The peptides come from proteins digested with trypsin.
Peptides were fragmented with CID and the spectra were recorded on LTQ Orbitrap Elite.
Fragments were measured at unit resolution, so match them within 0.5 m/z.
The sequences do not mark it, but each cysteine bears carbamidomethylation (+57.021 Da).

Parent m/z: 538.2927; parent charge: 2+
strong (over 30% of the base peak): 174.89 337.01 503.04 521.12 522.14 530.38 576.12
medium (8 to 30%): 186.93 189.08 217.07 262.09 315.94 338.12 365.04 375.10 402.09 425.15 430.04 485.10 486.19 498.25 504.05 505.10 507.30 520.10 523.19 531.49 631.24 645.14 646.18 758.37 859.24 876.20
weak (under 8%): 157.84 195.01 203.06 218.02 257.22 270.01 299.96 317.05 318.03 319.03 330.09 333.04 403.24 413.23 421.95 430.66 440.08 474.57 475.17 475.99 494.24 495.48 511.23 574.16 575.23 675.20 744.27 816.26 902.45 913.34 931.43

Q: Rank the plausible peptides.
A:
- SETIDKQVR | 99%

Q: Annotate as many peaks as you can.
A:
174.89,y1
189.08,a2
217.07,b2
299.96,b3-H2O
318.03,b3
402.09,y3
430.04,y7 2+
530.38,y4
531.49,y4 isotope
645.14,y5
758.37,y6
859.24,y7

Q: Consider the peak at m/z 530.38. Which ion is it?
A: The signal at m/z 530.38 is annotated y4: the last 4 residues (KQVR), charge 1+.

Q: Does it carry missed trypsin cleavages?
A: 1 missed: after K6.

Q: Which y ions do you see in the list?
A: y1, y3, y4, y5, y6 and y7.

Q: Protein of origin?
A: Type I restriction enzyme EcoKI endonuclease subunit (hsdR, P08956), residues 917 to 925.